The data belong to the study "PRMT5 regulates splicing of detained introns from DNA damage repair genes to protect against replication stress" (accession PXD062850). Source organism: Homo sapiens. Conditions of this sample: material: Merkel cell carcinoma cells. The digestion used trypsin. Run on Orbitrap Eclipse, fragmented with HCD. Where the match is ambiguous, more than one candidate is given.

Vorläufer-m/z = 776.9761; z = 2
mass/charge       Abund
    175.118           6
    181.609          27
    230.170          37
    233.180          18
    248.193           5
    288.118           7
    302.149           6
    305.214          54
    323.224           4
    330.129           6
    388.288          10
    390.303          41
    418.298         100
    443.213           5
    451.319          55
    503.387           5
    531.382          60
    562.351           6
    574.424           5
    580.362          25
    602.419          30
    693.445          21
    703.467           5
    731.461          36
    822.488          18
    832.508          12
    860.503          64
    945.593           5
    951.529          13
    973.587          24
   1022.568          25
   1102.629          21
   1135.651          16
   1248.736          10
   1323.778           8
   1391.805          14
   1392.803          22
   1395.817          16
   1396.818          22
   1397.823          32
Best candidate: (tmtpro)-LLAEEIEK(tmtpro)
Confidence in the match: almost certain, 99%
Mods: a TMTpro tag on the N-terminus and a TMTpro tag on K8
Precursor error: +0.5 ppm
Share of listed intensity explained: 73%
Backbone bonds with an ion: 7 of 7
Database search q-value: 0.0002
Source protein: KH domain-containing, RNA-binding, signal transduction-associated protein 2 (KHDRBS2, Q5VWX1)
Position in protein: 27-34
Observed mass: 1551.938 Da
Stretches of unproven order: none
Peaks accounted for: 451.319 y1; 580.362 y2; 693.445 y3; 822.488 y4; 951.529 y5; 1022.568 y6; 1135.651 y7; 418.298 b1; 531.382 b2; 602.419 b3; 731.461 b4; 860.503 b5; 973.587 b6; 1102.629 b7; 562.351 y2-H2O; 390.303 a1; 503.387 a2; 574.424 a3; 703.467 a4; 832.508 a5; 945.593 a6; 330.129 internal AEE; 443.213 internal LAEE; 305.214 intact tag